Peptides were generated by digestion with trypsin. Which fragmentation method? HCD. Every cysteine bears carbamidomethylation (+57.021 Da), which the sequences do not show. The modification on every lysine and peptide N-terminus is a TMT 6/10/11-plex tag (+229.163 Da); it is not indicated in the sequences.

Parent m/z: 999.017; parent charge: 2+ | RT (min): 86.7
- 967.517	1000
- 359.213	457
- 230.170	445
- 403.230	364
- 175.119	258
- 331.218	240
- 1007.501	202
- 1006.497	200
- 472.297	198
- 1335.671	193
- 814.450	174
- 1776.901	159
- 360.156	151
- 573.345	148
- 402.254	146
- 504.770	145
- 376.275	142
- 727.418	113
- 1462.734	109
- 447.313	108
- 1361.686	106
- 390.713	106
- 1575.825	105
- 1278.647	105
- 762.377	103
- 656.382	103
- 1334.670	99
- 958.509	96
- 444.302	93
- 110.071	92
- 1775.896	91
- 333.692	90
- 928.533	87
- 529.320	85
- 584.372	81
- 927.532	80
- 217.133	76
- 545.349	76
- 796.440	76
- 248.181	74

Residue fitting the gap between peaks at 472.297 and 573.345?
The gap comes to 101.048. The residue that fits is threonine (T), residue mass 101.048.

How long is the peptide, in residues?
Number of residues: 15.

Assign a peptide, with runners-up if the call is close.
ELTM[+15.9949]ASLPFPFDVER
Estimated confidence: confident
Also possible: -

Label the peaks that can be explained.
mz,ion
175.119,y1
403.230,y3
762.377,y6
1006.497,y8
359.213,b1
472.297,b2
573.345,b3
656.382,b4-CH4SO
727.418,b5-CH4SO
814.450,b6-CH4SO
927.532,b7-CH4SO
331.218,a1
444.302,a2
545.349,a3
360.156,PFD internal
230.170,tag ion
928.533,b7-CH4SO isotope
1007.501,y8 isotope